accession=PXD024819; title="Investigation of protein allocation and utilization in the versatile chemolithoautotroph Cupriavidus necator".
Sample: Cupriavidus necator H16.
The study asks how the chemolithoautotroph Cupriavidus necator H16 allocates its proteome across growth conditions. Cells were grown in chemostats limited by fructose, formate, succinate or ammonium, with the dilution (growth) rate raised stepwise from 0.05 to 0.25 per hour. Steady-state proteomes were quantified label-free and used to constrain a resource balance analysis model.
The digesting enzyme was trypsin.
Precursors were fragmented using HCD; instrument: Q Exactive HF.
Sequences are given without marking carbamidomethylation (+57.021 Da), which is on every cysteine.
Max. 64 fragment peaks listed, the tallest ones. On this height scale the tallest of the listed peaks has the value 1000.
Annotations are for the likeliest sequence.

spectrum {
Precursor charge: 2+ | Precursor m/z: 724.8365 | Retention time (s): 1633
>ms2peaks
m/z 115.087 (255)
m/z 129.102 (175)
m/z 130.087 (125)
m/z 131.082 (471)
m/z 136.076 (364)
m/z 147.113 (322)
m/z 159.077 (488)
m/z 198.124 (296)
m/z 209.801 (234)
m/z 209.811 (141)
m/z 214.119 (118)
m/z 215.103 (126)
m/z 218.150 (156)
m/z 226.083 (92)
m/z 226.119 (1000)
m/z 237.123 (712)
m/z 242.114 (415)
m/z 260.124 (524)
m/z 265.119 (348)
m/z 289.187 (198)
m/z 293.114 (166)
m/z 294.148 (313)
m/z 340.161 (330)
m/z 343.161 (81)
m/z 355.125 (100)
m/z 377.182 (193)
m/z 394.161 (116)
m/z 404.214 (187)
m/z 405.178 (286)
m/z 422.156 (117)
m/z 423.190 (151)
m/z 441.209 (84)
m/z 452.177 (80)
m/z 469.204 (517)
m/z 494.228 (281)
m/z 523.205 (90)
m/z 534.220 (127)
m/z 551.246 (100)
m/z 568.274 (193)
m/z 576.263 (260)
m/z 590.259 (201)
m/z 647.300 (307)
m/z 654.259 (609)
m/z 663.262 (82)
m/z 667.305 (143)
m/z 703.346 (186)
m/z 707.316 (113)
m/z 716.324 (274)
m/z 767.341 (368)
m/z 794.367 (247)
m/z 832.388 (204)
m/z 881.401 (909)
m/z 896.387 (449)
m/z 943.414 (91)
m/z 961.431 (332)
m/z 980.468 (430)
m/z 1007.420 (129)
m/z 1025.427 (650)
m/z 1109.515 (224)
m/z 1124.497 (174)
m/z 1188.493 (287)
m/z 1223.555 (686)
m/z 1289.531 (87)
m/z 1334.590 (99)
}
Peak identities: y1 +K at 147.113 | y2 +A at 218.150 | y3 +A at 289.187 | y4 +D at 404.214 | y6 +GD at 576.263 | y7 +A at 647.300 | y8 +F at 794.367 | y9 +S at 881.401 | y10 +V at 980.468 | y11 +E at 1109.515 | y12 +N at 1223.555 | b2 +PQ at 226.119 | b3 +N at 340.161 | b4 +E at 469.204 | b5 +V at 568.274 | y1-H2O at 129.102 | y1-NH3 at 130.087 | y13-NH3 at 1334.590 | y13-H2O++ at 667.305 | b4-NH3 at 452.177 | b5-NH3 at 551.246 | a2 at 198.124 | a4 at 441.209 | prec-NH3++ at 716.324 | internal NEV at 343.161
Candidate peptides:
* PQNEVSFAGDDAAK | 99%
PTMs: none
Elemental formula: C61H93N17O24
Monoisotopic mass: 1447.6579 Da
Bond coverage: 11 of 13
Protein's organism: Cupriavidus necator
Neutral mass: 1447.658 Da
Order not shown by the fragments: P1-Q2, G9-D10